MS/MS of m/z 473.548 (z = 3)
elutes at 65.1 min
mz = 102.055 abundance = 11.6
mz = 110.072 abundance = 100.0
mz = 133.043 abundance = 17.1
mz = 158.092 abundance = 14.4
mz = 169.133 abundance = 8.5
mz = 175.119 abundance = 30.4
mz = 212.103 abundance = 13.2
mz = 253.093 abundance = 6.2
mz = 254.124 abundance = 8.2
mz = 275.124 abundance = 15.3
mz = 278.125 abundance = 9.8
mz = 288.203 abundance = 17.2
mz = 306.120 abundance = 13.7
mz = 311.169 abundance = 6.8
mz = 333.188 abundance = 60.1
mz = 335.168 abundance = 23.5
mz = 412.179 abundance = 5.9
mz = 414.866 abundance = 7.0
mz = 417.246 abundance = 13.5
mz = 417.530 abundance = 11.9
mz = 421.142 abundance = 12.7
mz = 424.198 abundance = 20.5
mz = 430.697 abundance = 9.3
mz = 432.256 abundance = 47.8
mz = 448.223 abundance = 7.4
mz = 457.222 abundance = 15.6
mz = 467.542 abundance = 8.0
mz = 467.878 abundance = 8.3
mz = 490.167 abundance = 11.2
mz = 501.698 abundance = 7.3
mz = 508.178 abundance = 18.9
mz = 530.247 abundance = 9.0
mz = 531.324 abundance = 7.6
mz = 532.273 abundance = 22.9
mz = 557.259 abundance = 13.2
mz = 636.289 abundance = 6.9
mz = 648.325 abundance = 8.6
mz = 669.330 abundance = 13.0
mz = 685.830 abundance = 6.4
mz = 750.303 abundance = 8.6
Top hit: [-17.0265]-QGHDSLEHDELR, probability 0.99
Mods: cyclisation to pyroglutamate on the N-terminus | Formula: C58H87N19O23 | Calculated monoisotopic mass: 1417.6222 Da | Bonds covered: 9 of 11 | Protein: Transcription initiation factor TFIID subunit 7 (TAF7, Q15545) | Location: 209-220 | Measured neutral mass: 1417.622 Da | Residues whose order the peaks leave open: Q1-G2, L6-E7
Peak labels:
175.119: y1
288.203: y2
417.246: y3
532.273: y4
669.330: y5
335.168: y5(2+)
557.259: y9(2+)
417.530: y10(3+)
306.120: b3
421.142: b4
508.178: b5
750.303: b7
501.698: b9(2+)
158.092: y1-NH3
490.167: b5-H2O
278.125: a3
467.542: precursor-H2O(3+)
253.093: int. HD
102.055: imm. E
110.072: imm. H
467.878: precursor-H2O(3+) M+1

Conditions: Sample origin: Homo sapiens. Experimental condition: material: cell line lysate, R-catcher-enriched proteins; treatment: R-catcher pull-down (N-terminal arginylation binder); extract: whole-protein tryptic digest, high-pH RPLC fractionated; fraction: high-pH fraction 02. Proteins were cut into peptides with trypsin. For these measurements the instrument was Q Exactive and fragmentation was done by HCD.